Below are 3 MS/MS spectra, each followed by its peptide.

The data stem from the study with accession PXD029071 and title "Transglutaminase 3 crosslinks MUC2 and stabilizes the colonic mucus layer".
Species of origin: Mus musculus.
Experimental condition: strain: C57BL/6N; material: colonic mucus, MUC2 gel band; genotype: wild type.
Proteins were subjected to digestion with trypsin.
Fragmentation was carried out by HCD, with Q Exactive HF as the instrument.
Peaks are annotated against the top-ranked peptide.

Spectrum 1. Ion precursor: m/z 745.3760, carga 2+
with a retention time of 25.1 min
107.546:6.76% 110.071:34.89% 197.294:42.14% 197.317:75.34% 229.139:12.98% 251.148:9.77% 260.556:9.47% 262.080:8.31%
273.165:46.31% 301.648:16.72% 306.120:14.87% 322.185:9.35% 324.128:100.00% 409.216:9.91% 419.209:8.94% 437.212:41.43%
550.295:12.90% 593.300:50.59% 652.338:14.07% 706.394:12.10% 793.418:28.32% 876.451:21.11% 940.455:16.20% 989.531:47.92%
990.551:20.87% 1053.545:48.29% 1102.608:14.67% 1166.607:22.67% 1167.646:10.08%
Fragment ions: y2 +FR = 322.19 | y3 +S = 409.22 | y5 +PS = 593.30 | y6 +I = 706.39 | y7 +S = 793.42 | y8 +M(+15.99) = 940.46 | y9 +L = 1053.55 | y10 +I = 1166.61 | y11²⁺ +H = 652.34 | b3 +DAH = 324.13 | b4 +I = 437.21 | b5 +L = 550.30 | y8-CH4SO = 876.45 | y9-CH4SO = 989.53 | b3-H2O = 306.12 | b4-H2O = 419.21 | internal HI = 251.15 | immonium H = 110.07
Peptide matches:
#1 DAHILM(+15.99)SIPSSFR	firm
Chemical formula: C65H104N18O20S; Precursor error: -1.4 ppm; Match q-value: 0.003; Protein's organism: Mus musculus; Order taken from the database: D1-A2, P9-S10, F12-R13

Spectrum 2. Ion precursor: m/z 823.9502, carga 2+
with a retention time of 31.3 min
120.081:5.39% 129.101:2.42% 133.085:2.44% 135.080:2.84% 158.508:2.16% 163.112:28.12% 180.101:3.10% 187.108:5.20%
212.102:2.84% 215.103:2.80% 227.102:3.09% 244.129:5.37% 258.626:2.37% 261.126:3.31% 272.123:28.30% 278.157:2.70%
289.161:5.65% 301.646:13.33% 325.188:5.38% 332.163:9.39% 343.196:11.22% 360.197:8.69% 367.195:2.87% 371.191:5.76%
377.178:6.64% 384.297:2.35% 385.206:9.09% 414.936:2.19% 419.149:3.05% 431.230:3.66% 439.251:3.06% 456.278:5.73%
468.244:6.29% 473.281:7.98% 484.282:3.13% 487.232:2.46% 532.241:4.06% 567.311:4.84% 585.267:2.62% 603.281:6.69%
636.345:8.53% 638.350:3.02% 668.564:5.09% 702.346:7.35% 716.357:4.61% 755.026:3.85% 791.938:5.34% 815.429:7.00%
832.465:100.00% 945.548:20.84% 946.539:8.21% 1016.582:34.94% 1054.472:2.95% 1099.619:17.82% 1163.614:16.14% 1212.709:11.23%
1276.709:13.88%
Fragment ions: y3 +GGR = 289.16 | y4 +A = 360.20 | y5 +L = 473.28 | y6 +Y = 636.35 | y8 +PV = 832.47 | y9 +L = 945.55 | y10 +A = 1016.58 | y11 +M(+15.99) = 1163.61 | y12 +L = 1276.71 | b2 +VN(+0.98) = 215.10 | b3 +G = 272.12 | b4 +V = 371.19 | b7 +LM(+15.99)A = 702.35 | b8 +L = 815.43 | y11-CH4SO = 1099.62 | y12-CH4SO = 1212.71 | b6-CH4SO = 567.31 | b7-CH4SO = 638.35 | a2 = 187.11 | a3 = 244.13 | a4 = 343.20 | internal LM(+15.99) = 261.13 | internal LM(+15.99)A = 332.16 | internal N(+0.98)GVL = 385.21 | internal VLM(+15.99)A = 431.23
Peptide matches:
#1 VN(+0.98)GVLM(+15.99)ALPVYLAGGR	firm
Chemical formula: C74H123N19O21S; Precursor error: -0.2 ppm; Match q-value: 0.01; Protein's organism: Mus musculus; Order taken from the database: V1-N2, P9-V10, G14-R16

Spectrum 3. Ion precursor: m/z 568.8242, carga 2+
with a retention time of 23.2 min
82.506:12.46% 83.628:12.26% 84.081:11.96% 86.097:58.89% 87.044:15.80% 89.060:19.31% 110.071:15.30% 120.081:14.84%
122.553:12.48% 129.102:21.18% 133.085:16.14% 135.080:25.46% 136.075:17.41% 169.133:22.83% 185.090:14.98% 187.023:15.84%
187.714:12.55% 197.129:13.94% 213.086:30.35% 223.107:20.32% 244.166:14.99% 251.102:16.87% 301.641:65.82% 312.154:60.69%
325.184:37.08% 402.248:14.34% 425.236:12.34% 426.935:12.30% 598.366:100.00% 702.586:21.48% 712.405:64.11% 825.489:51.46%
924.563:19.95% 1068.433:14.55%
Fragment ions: y3 +LNR = 402.25 | y5 +PV = 598.37 | y6 +N = 712.41 | y7 +L = 825.49 | y8 +V = 924.56 | b2 +DP = 213.09 | b3 +V = 312.15 | b4 +L = 425.24 | a2 = 185.09 | internal PV-CO = 169.13 | internal PV = 197.13 | internal LNP = 325.18 | immonium L/I = 86.10
Peptide matches:
#1 DPVLNPVLNR	firm
Chemical formula: C50H85N15O15; Precursor error: -1.0 ppm; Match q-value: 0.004; Protein's organism: Mus musculus; Order taken from the database: D1-P2, P6-V7, L8-R10